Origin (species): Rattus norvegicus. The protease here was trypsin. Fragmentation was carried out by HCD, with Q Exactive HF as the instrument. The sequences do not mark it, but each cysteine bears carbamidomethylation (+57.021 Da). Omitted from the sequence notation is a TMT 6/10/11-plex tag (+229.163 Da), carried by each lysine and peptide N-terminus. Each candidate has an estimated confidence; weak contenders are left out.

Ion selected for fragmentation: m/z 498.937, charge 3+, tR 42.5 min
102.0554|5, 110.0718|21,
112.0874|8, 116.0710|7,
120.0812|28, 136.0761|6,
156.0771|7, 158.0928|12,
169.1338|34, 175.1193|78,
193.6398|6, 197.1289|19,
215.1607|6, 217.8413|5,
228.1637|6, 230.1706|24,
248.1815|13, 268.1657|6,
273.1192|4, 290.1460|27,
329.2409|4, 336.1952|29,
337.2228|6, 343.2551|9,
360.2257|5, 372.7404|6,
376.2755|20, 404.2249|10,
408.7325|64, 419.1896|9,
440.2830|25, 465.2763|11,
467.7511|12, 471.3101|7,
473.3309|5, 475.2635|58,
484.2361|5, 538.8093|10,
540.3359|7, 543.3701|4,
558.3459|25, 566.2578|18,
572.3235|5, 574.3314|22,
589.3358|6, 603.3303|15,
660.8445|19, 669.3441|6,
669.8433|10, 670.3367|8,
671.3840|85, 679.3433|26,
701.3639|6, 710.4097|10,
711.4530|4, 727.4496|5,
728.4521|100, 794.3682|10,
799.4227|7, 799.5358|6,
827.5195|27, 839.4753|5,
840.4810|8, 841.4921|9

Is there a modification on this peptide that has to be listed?
Yes, the peptide has oxidation on M4.

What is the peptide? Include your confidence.
QPLM[+15.9949]TIFEDR (90%)

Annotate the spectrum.
102.06 is immonium E, 112.09 is immonium R-17, 120.08 is immonium F, 158.09 is y1-17, 175.12 is y1, 230.17 is tag ion, 273.12 is y2-17, 290.15 is y2, 419.19 is y3, 566.26 is y4, 679.34 is y5, 799.42 is b5-17

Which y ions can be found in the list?
y1, y2, y3, y4 and y5.

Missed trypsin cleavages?
It has none.

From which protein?
Rho-GAP domain-containing protein (AABR07009260.1, A0A0G2JUU1), residues 851 to 860.

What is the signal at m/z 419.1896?
The peak at m/z 419.1896 is the ion y3, which here means the last 3 residues (EDR), charge 1+.